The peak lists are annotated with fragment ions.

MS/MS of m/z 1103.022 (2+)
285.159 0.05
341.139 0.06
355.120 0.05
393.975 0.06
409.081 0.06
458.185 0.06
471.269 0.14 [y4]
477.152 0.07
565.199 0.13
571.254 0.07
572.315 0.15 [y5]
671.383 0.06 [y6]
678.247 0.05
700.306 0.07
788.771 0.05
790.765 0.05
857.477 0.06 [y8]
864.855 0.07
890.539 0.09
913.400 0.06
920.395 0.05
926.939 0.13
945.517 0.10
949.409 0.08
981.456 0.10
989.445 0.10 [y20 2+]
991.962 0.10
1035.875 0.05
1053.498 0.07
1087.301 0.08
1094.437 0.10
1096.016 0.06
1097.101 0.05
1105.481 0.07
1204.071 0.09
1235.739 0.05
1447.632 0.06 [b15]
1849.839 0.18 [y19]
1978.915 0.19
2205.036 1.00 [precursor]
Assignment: LNQPDC(+57.02)GYGAGGASVSVTPAQR
P(correct): 0.90
PTMs: carbamidomethylation on C6 | Matched intensity: 42% | Bonds covered: 7 of 21 | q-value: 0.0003 | Protein's organism: Mus musculus | Precursor neutral mass: 2204.029 Da | Order taken from the database: L1-N2, P4-S14, P19-R22

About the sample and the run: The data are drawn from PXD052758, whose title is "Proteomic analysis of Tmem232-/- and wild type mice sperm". Derived from Mus musculus. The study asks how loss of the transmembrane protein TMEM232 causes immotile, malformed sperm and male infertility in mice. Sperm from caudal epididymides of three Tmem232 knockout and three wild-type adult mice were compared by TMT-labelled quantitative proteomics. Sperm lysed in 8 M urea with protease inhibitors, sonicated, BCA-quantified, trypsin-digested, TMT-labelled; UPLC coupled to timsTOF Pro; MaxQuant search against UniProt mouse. Recorded for this sample: material: sperm from caudal epididymis; time: 8 weeks old; multiplexed genotypes: Tmem232 knockout and wild type. Digestion was done with trypsin. Spectra were acquired on timsTOF Pro. Fragments with a clear isotope pattern were recalculated as singly charged ions.